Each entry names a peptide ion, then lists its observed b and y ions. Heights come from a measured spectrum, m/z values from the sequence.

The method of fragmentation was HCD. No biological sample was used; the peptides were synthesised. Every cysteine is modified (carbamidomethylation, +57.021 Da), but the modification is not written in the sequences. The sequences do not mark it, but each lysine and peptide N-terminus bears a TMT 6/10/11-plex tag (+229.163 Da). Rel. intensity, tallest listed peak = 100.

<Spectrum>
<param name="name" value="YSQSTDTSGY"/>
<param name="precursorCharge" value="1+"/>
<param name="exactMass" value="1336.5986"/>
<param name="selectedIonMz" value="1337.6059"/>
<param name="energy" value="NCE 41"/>
<mz>182.081 239.103 326.135 393.234 480.266 608.324 695.356 796.404 911.431 1012.478</mz>
<height>4.0 4.0 2.0 100.0 82.0 55.0 24.0 6.0 42.0 2.0</height>
<ion>"y(1)" "y(2)" "y(3)" "b(1)" "b(2)" "b(3)" "b(4)" "b(5)" "b(6)" "b(7)"</ion>
</Spectrum>

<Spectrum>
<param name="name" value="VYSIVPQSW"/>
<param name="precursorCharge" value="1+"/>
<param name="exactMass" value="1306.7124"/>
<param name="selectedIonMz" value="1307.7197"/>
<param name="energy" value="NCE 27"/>
<mz>329.239 492.302 517.241 579.334 616.309 692.418 791.486 1016.598 1103.630</mz>
<height>2.0 3.0 7.0 6.0 2.0 26.0 100.0 4.0 5.0</height>
<ion>"b(1)" "b(2)" "y(4)" "b(3)" "y(5)" "b(4)" "b(5)" "b(7)" "b(8)"</ion>
</Spectrum>

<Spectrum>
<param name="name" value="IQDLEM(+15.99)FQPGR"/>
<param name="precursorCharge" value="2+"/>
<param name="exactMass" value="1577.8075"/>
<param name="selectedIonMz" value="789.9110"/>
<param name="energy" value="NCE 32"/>
<mz>175.119 232.140 329.193 343.254 457.252 471.313 586.340 604.320 699.424 751.356 828.466 880.398 975.502 993.482 1108.509 1122.570 1236.568 1250.629 1404.703</mz>
<height>18.0 1.0 40.0 50.0 9.0 23.0 100.0 13.0 21.0 6.0 48.0 3.0 11.0 18.0 5.0 7.0 10.0 12.0 3.0</height>
<ion>"y(1)" "y(2)" "y(3)" "b(1)" "y(4)" "b(2)" "b(3)" "y(5)" "b(4)" "y(6)" "b(5)" "y(7)" "b(6)" "y(8)" "y(9)" "b(7)" "y(10)" "b(8)" "b(10)"</ion>
</Spectrum>

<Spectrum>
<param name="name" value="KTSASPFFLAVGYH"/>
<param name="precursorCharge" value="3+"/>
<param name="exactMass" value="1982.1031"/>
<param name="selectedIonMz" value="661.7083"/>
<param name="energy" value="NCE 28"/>
<mz>156.077 294.218 319.140 344.742 376.162 388.258 423.776 467.292 475.230 525.774 546.267 589.353 659.351 662.887 719.429 754.948 804.482 806.420 832.992 846.545 914.524 933.577 1050.541</mz>
<height>100.0 2.0 18.0 1.0 29.0 4.0 5.0 14.0 12.0 2.0 6.0 22.0 2.0 48.0 47.0 59.0 15.0 1.0 29.0 1.0 8.0 3.0 1.0</height>
<ion>"y(1)" "b(1)^2" "y(2)" "b(2)^2" "y(3)" "b(3)^2" "b(4)^2" "b(5)^2" "y(4)" "y(9)^2" "y(5)" "b(7)^2" "y(6)" "b(8)^2" "b(9)^2" "b(10)^2" "b(11)^2" "y(7)" "b(12)^2" "b(4)" "b(13)^2" "b(5)" "y(9)"</ion>
</Spectrum>

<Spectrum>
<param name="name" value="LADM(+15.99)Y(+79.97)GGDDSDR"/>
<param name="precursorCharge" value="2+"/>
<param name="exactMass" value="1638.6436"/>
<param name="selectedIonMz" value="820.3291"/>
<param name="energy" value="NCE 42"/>
<mz>175.119 290.146 343.254 377.178 414.291 492.205 529.318 607.232 664.253 676.354 721.275 964.304</mz>
<height>100.0 14.0 52.0 86.0 29.0 49.0 76.0 5.0 5.0 4.0 8.0 5.0</height>
<ion>"y(1)" "y(2)" "b(1)" "y(3)" "b(2)" "y(4)" "b(3)" "y(5)" "y(6)" "b(4)" "y(7)" "y(8)"</ion>
</Spectrum>

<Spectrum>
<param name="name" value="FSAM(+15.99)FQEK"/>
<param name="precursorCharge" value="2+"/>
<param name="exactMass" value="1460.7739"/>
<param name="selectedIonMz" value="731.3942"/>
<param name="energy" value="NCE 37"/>
<mz>376.276 377.239 464.271 505.318 535.308 633.377 682.343 780.445 829.412 927.481 998.518 1085.550</mz>
<height>100.0 89.0 81.0 59.0 83.0 50.0 17.0 59.0 5.0 6.0 5.0 15.0</height>
<ion>"y(1)" "b(1)" "b(2)" "y(2)" "b(3)" "y(3)" "b(4)" "y(4)" "b(5)" "y(5)" "y(6)" "y(7)"</ion>
</Spectrum>

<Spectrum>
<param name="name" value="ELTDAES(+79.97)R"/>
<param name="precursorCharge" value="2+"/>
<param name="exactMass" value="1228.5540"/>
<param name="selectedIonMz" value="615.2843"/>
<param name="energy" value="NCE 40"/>
<mz>175.119 359.213 472.297 573.345 688.371 759.409 888.451</mz>
<height>41.0 32.0 11.0 9.0 100.0 16.0 6.0</height>
<ion>"y(1)" "b(1)" "b(2)" "b(3)" "b(4)" "b(5)" "b(6)"</ion>
</Spectrum>

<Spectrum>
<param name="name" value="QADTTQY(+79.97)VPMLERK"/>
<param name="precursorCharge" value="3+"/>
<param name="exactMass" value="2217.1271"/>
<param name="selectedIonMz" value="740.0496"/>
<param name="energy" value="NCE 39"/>
<mz>266.692 331.213 358.229 376.276 387.755 429.266 453.276 501.802 532.377 544.293 551.336 645.341 661.419 672.851 746.388 774.503 787.404 837.928 874.447 921.937 930.960 1002.597 1101.665 1117.476 1216.545</mz>
<height>17.0 11.0 44.0 100.0 28.0 11.0 9.0 58.0 7.0 53.0 14.0 22.0 6.0 4.0 15.0 6.0 8.0 20.0 22.0 4.0 17.0 44.0 6.0 12.0 7.0</height>
<ion>"y(2)^2" "y(3)^2" "b(1)" "y(1)" "y(4)^2" "b(2)" "y(5)^2" "y(6)^2" "y(2)" "b(3)" "y(7)^2" "b(4)" "y(3)" "y(8)^2" "b(5)" "y(4)" "y(10)^2" "y(11)^2" "b(6)" "b(13)^2" "y(13)^2" "y(6)" "y(7)" "b(7)" "b(8)"</ion>
</Spectrum>

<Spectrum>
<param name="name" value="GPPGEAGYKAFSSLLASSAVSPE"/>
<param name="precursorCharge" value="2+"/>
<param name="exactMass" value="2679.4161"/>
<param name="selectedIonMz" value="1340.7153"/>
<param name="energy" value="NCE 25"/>
<mz>245.113 287.192 332.145 384.244 667.361 676.315 738.398 747.352 810.943 854.459 860.436 911.001 958.483 967.543 1003.062 1046.578 1090.094 1125.612 1175.146 1197.623 1218.662 1315.741 1386.778</mz>
<height>8.0 4.0 6.0 1.0 4.0 2.0 2.0 2.0 1.0 1.0 2.0 4.0 1.0 10.0 15.0 11.0 11.0 25.0 86.0 6.0 100.0 2.0 1.0</height>
<ion>"y(2)" "b(1)" "y(3)" "b(2)" "b(5)" "y(7)" "b(6)" "y(8)" "b(12)^2" "b(13)^2" "y(9)" "b(14)^2" "b(8)" "b(15)^2" "b(16)^2" "b(17)^2" "b(18)^2" "b(19)^2" "b(20)^2" "y(22)^2" "b(21)^2" "b(9)" "b(10)"</ion>
</Spectrum>

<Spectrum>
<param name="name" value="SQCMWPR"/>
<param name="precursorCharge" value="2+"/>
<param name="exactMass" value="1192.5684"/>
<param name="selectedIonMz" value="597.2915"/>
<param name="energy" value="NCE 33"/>
<mz>175.119 272.172 317.202 445.261 458.251 589.292 605.291 736.332 749.322 877.381 922.411 1019.464</mz>
<height>45.5 39.0 22.1 10.4 10.4 27.3 50.6 100.0 10.4 15.6 72.7 6.5</height>
<ion>"y(1)" "y(2)" "b(1)" "b(2)" "y(3)" "y(4)" "b(3)" "b(4)" "y(5)" "y(6)" "b(5)" "b(6)"</ion>
</Spectrum>

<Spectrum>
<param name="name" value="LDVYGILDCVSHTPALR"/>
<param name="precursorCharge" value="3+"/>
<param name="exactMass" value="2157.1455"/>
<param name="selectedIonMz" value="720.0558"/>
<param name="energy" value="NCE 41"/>
<mz>175.119 288.203 343.254 347.703 359.240 391.219 456.293 458.281 520.769 557.341 694.399 720.413 777.434 781.432 880.500 890.518 1003.603 1040.531 1118.630 1155.557 1268.642 1278.660 1438.747 1464.761</mz>
<height>20.0 3.0 8.0 2.0 2.0 2.0 42.0 50.0 2.0 63.0 17.0 26.0 100.0 39.0 9.0 38.0 6.0 11.0 16.0 12.0 5.0 3.0 2.0 1.0</height>
<ion>"y(1)" "y(2)" "b(1)" "y(6)^2" "y(3)" "y(7)^2" "y(4)" "b(2)" "y(9)^2" "y(5)" "y(6)" "b(4)" "b(5)" "y(7)" "y(8)" "b(6)" "b(7)" "y(9)" "b(8)" "y(10)" "y(11)" "b(9)" "y(13)" "b(11)"</ion>
</Spectrum>

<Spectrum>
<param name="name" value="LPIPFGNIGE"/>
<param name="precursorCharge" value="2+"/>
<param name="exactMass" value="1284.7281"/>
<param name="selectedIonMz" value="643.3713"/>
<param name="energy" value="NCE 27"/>
<mz>148.060 205.082 318.166 343.254 553.391 733.352 797.512 854.534 968.577</mz>
<height>3.0 6.0 8.0 8.0 100.0 21.0 14.0 10.0 58.0</height>
<ion>"y(1)" "y(2)" "y(3)" "b(1)" "b(3)" "y(7)" "b(5)" "b(6)" "b(7)"</ion>
</Spectrum>